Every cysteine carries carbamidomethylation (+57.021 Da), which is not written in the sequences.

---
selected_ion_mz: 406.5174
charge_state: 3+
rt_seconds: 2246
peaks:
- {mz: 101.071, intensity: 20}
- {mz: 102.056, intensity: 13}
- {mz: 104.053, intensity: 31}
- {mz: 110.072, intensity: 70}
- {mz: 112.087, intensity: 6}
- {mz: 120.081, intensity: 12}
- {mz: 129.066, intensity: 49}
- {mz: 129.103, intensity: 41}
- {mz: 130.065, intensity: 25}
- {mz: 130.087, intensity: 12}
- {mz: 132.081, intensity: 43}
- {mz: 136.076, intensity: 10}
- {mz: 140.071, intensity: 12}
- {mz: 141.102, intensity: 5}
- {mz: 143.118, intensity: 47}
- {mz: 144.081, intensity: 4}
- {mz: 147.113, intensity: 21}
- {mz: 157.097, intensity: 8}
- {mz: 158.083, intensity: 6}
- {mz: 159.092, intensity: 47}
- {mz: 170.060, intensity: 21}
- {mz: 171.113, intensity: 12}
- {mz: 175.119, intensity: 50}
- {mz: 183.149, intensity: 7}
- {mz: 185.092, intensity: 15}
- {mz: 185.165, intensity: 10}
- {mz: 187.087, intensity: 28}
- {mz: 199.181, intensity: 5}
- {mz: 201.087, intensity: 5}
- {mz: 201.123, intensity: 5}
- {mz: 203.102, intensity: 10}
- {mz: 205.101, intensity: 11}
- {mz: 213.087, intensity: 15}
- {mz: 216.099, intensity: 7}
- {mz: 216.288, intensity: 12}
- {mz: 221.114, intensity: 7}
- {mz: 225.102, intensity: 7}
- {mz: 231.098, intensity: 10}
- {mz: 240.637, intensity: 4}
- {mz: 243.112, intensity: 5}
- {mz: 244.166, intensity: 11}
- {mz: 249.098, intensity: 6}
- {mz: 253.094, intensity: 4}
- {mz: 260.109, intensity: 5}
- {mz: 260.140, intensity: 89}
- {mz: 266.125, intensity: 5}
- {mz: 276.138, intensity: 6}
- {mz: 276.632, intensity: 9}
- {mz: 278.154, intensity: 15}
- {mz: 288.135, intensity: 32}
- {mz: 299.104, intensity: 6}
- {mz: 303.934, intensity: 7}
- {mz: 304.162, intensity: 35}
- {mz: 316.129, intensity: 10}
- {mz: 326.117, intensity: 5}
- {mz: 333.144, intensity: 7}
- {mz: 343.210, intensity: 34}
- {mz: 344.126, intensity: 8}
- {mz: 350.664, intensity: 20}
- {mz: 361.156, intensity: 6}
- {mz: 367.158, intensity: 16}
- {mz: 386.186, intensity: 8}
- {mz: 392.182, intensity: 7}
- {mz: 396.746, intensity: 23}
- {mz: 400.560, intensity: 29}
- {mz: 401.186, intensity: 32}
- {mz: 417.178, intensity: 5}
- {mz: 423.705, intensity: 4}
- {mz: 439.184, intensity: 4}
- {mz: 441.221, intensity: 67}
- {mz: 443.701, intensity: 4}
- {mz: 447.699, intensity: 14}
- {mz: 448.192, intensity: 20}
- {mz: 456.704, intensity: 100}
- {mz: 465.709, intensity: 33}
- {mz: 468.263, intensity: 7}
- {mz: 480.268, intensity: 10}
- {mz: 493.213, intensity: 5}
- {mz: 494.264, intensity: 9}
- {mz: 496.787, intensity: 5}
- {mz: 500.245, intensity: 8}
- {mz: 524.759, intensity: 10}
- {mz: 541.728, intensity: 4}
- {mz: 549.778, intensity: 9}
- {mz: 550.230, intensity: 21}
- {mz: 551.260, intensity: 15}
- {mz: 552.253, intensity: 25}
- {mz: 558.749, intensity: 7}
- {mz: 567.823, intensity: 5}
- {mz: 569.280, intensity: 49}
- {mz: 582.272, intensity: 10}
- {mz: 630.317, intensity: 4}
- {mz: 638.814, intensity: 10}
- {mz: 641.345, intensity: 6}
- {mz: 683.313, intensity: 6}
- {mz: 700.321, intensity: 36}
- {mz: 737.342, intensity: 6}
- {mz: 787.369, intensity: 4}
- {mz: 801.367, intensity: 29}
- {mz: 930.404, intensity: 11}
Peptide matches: {"TWETMQHER": 0.99}
PTMs: none; Formula: C51H76N16O17S; Theoretical neutral mass: 1216.5295 Da; Mass error: +0.7 ppm; Bonds covered: 8 of 8; Species: Mus musculus; Residues the ladder does not order: none
Peak identities: {"y1": 175.119, "y2": 304.162, "y3": 441.221, "y3^2+": 221.114, "y4": 569.280, "y5": 700.321, "y5^2+": 350.664, "y6": 801.367, "y6^2+": 401.186, "y7": 930.404, "y7^2+": 465.709, "y8^2+": 558.749, "b2": 288.135, "b3": 417.178, "y4-NH3": 552.253, "y4-H2O^2+": 276.138, "y4-NH3^2+": 276.632, "y6-H2O^2+": 392.182, "y7-H2O^2+": 456.704, "y8-NH3^2+": 550.230, "a2": 260.140, "int. ET-CO": 203.102, "int. ET-H2O": 213.087, "int. ET": 231.098, "int. MQ": 260.109, "int. QH": 266.125, "int. WE": 316.129, "int. TMQ": 361.156, "imm. Q": 101.071, "imm. E": 102.056, "imm. M": 104.053, "imm. H": 110.072, "imm. R-NH3": 112.087, "imm. W": 159.092}

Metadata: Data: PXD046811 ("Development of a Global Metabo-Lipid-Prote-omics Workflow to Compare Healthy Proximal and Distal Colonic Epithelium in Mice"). The material is from Mus musculus. Recorded for this sample: genotype: wild type; health: healthy. Digestion: trypsin. Spectra were recorded on Q Exactive HF-X using HCD fragmentation.